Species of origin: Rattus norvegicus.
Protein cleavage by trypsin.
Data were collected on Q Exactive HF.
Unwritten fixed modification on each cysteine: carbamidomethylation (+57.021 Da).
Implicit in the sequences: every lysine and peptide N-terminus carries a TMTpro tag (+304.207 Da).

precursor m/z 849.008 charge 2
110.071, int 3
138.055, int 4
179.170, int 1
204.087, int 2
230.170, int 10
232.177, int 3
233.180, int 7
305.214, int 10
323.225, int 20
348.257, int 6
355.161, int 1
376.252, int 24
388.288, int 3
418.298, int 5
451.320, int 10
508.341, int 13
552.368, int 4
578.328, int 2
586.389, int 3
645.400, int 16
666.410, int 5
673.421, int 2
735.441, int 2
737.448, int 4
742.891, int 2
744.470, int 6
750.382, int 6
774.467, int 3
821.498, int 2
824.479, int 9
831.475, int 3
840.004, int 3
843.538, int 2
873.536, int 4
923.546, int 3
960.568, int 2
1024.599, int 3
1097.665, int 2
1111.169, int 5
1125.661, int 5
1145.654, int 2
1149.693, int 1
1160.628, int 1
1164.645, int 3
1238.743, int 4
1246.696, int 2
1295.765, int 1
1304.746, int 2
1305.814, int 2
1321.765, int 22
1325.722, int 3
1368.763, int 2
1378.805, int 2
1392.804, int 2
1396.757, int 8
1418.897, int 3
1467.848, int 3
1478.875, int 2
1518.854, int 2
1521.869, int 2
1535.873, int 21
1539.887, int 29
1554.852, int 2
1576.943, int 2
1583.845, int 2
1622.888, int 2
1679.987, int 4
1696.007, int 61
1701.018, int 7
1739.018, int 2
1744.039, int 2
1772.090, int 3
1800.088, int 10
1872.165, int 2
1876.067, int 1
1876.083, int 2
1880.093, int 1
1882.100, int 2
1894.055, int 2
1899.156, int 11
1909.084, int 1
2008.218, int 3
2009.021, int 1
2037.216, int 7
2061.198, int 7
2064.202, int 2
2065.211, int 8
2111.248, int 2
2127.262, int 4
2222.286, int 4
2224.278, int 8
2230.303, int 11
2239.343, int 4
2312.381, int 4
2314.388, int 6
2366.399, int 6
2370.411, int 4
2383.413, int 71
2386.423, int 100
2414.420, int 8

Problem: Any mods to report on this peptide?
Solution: Negative.

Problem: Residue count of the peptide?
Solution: 11 residues in total.

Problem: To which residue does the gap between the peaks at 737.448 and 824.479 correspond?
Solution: That is a gap of 87.031, so it matches serine (S) (residue mass 87.032).

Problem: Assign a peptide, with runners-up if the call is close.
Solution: APLSTVSANTK
How sure: 0.99

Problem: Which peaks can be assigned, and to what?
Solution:
305.214  cleaved tag
348.257  a1
376.252  b1
451.320  y1
552.368  y2
586.389  b3
666.410  y3
673.421  b4
737.448  y4
774.467  b5
824.479  y5
840.004  prec-H2O++
873.536  b6
923.546  y6
960.568  b7
1024.599  y7
1145.654  b9
1246.696  b10
1304.746  y10-NH3
1321.765  y10

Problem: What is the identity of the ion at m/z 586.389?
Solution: The identity of the m/z 586.389 peak is b3: the first 3 residues (APL), charge 1+.

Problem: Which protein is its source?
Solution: Low density lipoprotein receptor adapter protein 1 (Ldlrap1, D3ZAR1), residues 219 to 229.

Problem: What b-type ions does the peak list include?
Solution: b1, b3, b4, b5, b6, b7, b9 and b10.